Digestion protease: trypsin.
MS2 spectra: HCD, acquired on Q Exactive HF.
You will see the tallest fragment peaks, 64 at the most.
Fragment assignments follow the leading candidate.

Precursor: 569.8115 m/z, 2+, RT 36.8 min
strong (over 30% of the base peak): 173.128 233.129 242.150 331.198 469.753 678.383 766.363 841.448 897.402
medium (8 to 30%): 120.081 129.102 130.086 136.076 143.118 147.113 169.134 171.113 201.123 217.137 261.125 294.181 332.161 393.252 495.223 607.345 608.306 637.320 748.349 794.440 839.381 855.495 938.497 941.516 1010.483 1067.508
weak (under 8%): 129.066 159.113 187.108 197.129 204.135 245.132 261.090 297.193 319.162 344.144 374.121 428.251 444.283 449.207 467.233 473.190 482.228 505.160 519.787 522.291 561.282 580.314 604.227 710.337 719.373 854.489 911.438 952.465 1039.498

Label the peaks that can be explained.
{"469.753": "y8++", "173.128": "a2+", "331.198": "y3+", "678.383": "y6+", "841.448": "y7+", "129.102": "y1-H2O+", "938.497": "y8+", "147.113": "y1+", "495.223": "internal PYAY", "201.123": "b2+", "608.306": "internal PYAYI", "136.076": "immonium Y", "332.161": "internal PYA", "607.345": "y5+", "130.086": "y1-NH3+", "444.283": "y4+"}

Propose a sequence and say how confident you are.
1) SLPYAYIPSK	confident, 99%
Apparently also in the isolation window: AGLMEDEVFK/2 at m/z 569.78, with b2+ 129.066, b3+ 242.150, y2+ 294.181, y3+ 393.252, y4+ 522.291, y5+ 637.320, y6+ 766.363, y7+ 897.402, y8+ 1010.483, y9+ 1067.508